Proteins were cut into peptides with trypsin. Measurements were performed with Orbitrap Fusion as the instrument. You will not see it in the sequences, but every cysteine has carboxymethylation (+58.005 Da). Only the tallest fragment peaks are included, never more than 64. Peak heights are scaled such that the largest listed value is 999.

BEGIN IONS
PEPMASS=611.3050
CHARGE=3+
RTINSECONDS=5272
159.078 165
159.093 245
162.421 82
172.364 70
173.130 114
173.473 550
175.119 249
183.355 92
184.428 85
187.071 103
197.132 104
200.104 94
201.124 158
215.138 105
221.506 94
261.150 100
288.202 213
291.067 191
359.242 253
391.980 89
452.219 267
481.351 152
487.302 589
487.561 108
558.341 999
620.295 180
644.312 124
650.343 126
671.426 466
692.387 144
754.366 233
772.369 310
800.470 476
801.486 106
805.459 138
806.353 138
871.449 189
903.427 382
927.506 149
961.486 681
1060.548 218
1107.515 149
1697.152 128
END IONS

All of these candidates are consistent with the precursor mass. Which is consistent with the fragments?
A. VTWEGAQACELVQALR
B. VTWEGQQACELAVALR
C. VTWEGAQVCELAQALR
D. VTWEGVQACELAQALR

Answer: C, VTWEGAQVCELAQALR.

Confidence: near certain, 99%
Annotation:
175.119	y1
288.202	y2
359.242	y3
487.302	y4
558.341	y5
671.426	y6
800.470	y7
961.486	y8
1060.548	y9
201.124	b2
644.312	b6
772.369	b7
754.366	b7-18
173.130	a2
159.078	int. EG-28
187.071	int. EG
200.104	int. AQ
291.067	int. CE
159.093	W immonium